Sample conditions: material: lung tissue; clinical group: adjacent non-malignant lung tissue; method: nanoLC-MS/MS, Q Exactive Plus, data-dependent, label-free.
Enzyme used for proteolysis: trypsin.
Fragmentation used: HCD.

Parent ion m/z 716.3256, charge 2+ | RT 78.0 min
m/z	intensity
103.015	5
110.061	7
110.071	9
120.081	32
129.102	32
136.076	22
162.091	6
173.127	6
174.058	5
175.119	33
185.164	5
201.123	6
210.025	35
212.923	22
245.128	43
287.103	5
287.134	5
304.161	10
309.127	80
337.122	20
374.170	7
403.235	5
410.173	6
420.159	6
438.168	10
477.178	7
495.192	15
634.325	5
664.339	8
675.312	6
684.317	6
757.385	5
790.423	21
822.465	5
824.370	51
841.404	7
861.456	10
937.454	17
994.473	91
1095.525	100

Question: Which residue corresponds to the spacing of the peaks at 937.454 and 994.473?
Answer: Peak-to-peak difference 57.019; matches glycine (G), residue mass 57.021.

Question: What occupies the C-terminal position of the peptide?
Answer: The residue is arginine (R).

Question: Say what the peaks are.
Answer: 120.081 Imm-F; 136.076 Imm-Y; 174.058 b1; 175.119 y1; 287.134 y2-NH3; 304.161 y2; 309.127 a2; 337.122 b2; 410.173 a3; 420.159 b3-H2O; 438.168 b3; 477.178 b4-H2O; 495.192 b4; 664.339 y5; 824.370 y6; 937.454 y7; 994.473 y8; 1095.525 y9

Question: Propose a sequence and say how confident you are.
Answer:
1. (+42.01)-MYTGLC(+57.02)NFVER, secure

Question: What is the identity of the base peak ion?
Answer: The signal at m/z 1095.525 corresponds to y9, namely the last 9 residues (TGLCNFVER), charge 1+.

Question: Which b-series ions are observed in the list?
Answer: b1, b2, b3 and b4.